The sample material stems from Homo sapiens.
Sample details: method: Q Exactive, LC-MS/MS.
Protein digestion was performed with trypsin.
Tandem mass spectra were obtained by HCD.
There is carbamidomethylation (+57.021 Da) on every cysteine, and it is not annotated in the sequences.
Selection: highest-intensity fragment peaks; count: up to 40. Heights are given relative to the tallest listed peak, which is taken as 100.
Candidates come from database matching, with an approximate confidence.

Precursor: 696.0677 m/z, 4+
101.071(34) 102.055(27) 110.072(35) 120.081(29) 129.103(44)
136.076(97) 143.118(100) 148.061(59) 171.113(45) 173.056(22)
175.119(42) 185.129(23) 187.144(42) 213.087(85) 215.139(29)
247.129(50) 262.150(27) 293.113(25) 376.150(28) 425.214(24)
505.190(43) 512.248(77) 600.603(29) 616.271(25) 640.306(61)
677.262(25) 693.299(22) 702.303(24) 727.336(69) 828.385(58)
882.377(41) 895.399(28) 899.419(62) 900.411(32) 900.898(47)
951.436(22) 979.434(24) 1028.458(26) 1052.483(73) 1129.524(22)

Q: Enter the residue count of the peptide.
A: 25 residues in total.

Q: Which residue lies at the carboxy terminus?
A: Arginine (R)

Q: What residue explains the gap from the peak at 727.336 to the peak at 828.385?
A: Observed difference: 101.049. Matching residue: threonine (T). Residue mass: 101.048.

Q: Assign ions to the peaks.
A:
175.119 → y1
262.150 → y2
425.214 → y3
512.248 → y4
640.306 → y5
727.336 → y6
828.385 → y7
899.419 → y8
1028.458 → y9
702.303 → y12++
171.113 → b2
1052.483 → b10
693.299 → y12-H2O++
143.118 → a2
213.087 → DP internal
293.113 → YE internal
376.150 → PDY internal
505.190 → PDYE internal
101.071 → imm. Q
102.055 → imm. E
110.072 → imm. H
136.076 → imm. Y

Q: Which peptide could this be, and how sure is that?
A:
- AVAQLHGMEDPTQPDYEATSQSYSR (confidence 99%)

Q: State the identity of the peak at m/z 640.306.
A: For m/z 640.306, the assignment is y5: the last 5 residues (QSYSR), charge 1+.